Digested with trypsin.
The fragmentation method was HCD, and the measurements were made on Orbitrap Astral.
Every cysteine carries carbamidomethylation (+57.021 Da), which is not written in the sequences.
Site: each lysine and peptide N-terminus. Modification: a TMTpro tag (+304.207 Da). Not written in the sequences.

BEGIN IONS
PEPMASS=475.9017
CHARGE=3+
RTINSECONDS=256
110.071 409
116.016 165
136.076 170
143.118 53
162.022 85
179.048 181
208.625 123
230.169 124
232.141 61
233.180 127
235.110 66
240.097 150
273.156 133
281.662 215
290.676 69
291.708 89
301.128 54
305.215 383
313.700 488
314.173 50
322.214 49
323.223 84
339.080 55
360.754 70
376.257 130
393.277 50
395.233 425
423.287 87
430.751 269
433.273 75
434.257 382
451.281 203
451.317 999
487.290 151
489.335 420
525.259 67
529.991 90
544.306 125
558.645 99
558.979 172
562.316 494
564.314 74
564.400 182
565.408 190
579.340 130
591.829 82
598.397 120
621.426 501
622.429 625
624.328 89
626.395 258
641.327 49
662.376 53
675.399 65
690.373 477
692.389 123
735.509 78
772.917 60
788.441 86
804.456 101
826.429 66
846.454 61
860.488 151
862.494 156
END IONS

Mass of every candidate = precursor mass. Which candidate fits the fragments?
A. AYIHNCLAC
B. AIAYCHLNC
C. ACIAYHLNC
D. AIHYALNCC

D
How many b and y ions does each candidate match? 4 for A, 4 for B, 3 for C and 12 for D.

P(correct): 0.99
Matched peaks:
110.071 → imm(H)
136.076 → imm(Y)
179.048 → y1
305.215 → intact tag
313.700 → b3^2+
339.080 → y2
376.257 → b1
395.233 → b4^2+
430.751 → b5^2+
487.290 → b6^2+
489.335 → b2
544.306 → b7^2+
598.397 → a3
624.328 → b8^2+
626.395 → b3
860.488 → b5